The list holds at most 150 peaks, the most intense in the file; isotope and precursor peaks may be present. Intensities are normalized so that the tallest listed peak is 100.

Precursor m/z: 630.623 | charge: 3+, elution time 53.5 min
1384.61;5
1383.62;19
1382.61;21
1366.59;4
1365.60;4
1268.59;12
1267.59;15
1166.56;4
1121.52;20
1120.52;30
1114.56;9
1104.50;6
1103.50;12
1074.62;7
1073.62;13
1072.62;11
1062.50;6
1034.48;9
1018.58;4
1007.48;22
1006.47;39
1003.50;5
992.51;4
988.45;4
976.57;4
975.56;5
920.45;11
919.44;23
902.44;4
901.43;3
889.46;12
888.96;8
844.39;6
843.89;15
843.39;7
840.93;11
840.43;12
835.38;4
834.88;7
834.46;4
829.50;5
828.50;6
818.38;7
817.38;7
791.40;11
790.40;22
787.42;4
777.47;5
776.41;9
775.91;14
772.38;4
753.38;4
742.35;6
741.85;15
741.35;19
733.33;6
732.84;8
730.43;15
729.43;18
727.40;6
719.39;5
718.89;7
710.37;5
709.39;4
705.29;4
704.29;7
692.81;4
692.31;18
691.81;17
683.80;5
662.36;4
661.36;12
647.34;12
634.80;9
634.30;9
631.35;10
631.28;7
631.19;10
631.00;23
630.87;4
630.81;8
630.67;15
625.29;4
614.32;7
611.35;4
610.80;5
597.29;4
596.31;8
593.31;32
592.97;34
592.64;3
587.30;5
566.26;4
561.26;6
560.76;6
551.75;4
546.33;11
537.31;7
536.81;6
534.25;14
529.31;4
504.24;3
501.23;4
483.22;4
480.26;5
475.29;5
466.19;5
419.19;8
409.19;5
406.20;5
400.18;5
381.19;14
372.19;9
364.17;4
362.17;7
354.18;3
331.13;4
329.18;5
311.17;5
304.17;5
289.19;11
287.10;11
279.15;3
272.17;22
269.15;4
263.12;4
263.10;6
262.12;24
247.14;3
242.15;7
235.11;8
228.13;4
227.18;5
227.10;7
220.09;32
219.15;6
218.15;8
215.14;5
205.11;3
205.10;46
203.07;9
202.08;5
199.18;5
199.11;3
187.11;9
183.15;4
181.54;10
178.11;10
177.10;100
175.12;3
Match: GFGFVDFNSEEDAK[Carboxymethyl]AAK - 75%
Precursor neutral mass: 1888.847 Da
Explained peaks:
a2+: 177.10
a2+ iso1: 178.11
int. NS: 202.08
b2+: 205.10
y2+: 218.15
int. FV-CO: 219.15
int. DF-CO: 235.11
int. FV: 247.14
b3+: 262.12
int. DF: 263.10
b3+ iso1: 263.12
y3+: 289.19
int. GFV: 304.17
int. AK[Carboxymethyl]A: 329.18
int. NSE: 331.13
int. FVD: 362.17
a4+: 381.19
b4+: 409.19
int. GFVD: 419.19
y4+: 475.29
y5+: 546.33
y10-H2O++: 551.75
y10++: 560.76
y10++ iso1: 561.26
y11-H2O++: 625.29
y11++: 634.30
y11++ iso1: 634.80
y6+: 661.36
y6+ iso1: 662.36
y12++: 691.81
y12++ iso1: 692.31
y12++ iso2: 692.81
y13-NH3++: 732.84
y13-NH3++ iso1: 733.33
y13++: 741.35
y13++ iso1: 741.85
y13++ iso2: 742.35
y7-H2O+: 772.38
y7+: 790.40
y7+ iso1: 791.40
y15-NH3++: 834.88
y15-NH3++ iso1: 835.38
y15++: 843.39
y8-H2O+: 901.43
y8+: 919.44
y8+ iso1: 920.45
y9-H2O+: 988.45
y9+: 1006.47
y9+ iso1: 1007.48
y10-NH3+: 1103.50
y10-NH3+ iso1: 1104.50
y10+: 1120.52
y10+ iso1: 1121.52
y11+: 1267.59
y11+ iso1: 1268.59
y12+: 1382.61
y12+ iso1: 1383.62
y12+ iso2: 1384.61

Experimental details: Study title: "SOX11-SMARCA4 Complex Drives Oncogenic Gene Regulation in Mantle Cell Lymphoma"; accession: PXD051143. The sample material stems from Homo sapiens. Conditions of this sample: strain: JVM2; material: nuclear protein extract; genotype: BioID2 only (control); treatment: doxycycline 0.1 ug/mL and biotin 50 uM; time: 24 h; extract: streptavidin pull-down of biotinylated proteins. Digestion enzyme: trypsin. Acquisition details: instrument Orbitrap Fusion Lumos, fragmentation HCD.